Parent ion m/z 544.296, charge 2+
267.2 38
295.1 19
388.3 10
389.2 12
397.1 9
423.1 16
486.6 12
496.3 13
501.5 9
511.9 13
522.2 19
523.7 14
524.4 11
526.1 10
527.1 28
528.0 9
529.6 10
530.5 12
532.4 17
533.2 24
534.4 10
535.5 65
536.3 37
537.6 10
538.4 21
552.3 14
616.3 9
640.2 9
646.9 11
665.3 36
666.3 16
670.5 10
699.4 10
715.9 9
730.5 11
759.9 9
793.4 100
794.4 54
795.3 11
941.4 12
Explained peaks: a2 = 267.2; b2 = 295.1; y3 = 389.2; b3 = 423.1; parent-H2O++ = 535.5; y4 = 552.3; y5 = 665.3; y5 isotope = 666.3; b5 = 699.4; y6 = 793.4; y6 isotope = 794.4; b7 = 941.4
Putative IDs: {"FFQIYLEK": 0.99}
Modifications: none
Formula: C55H78N10O13
Theoretical neutral mass: 1086.5750 Da
Bonds covered: 5 of 7
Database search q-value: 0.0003
Residues the ladder does not order: L6-E7

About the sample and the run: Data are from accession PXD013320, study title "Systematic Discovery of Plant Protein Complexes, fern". Origin (species): Ceratopteris richardii. Sample conditions: run type: fraction series; material: frond extract; extract: native extract, size exclusion chromatography. Peptides were generated by digestion with trypsin. Measured on Orbitrap Fusion. Fragment m/z values are accurate only to about 0.5.